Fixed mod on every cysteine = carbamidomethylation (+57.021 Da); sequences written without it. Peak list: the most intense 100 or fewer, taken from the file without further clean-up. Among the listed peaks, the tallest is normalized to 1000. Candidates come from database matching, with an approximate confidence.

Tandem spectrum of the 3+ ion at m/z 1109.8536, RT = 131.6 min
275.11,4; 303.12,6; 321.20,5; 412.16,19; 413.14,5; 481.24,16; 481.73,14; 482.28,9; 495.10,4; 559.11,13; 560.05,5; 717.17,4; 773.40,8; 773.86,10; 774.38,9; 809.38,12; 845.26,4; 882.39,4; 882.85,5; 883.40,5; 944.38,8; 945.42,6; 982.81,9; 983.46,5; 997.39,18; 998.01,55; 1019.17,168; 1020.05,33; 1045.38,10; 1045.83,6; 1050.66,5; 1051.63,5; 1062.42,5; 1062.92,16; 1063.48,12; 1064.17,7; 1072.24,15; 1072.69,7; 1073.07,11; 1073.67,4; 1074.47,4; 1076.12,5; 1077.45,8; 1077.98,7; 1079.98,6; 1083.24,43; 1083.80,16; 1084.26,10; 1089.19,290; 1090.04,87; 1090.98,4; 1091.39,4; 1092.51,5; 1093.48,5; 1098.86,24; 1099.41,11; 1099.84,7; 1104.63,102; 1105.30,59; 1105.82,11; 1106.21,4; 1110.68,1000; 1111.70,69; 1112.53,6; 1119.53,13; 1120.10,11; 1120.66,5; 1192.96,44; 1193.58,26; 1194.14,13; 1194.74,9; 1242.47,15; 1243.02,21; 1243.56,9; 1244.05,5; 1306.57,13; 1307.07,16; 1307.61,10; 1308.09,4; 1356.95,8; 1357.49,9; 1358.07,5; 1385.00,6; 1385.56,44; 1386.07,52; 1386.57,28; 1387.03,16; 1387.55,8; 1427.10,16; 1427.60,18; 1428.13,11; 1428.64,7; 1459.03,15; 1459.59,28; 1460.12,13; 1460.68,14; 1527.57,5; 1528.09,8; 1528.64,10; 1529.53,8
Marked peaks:
- 1192.96: y19 2+
- 1356.95: y22 2+
- 1385.56: y23 2+
- 412.16: b3
- 559.11: b4
- 944.38: b8
- 413.14: b3 M+1
- 560.05: b4 M+1
- 945.42: b8 M+1
Ranking:
  NCHM(ox)GTQVFLCSLFAPVCLDRPIYPCR - 99%
Elemental formula: C144H223N41O40S5; Error: +3.3 ppm; Bonds covered: 4 of 26; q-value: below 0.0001; Protein match: Secreted frizzled-related protein 1 (Sfrp1, Q8C4U3); Residues: 104-130; Species: Mus musculus; Measured neutral mass: 3326.539 Da

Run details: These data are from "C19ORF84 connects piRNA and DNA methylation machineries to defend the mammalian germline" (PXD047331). Sample species: Mus musculus. Cleavage enzyme: trypsin. Acquisition details: instrument Orbitrap Fusion Lumos, fragmentation HCD. MS2 resolution: low (0.5 m/z tolerance).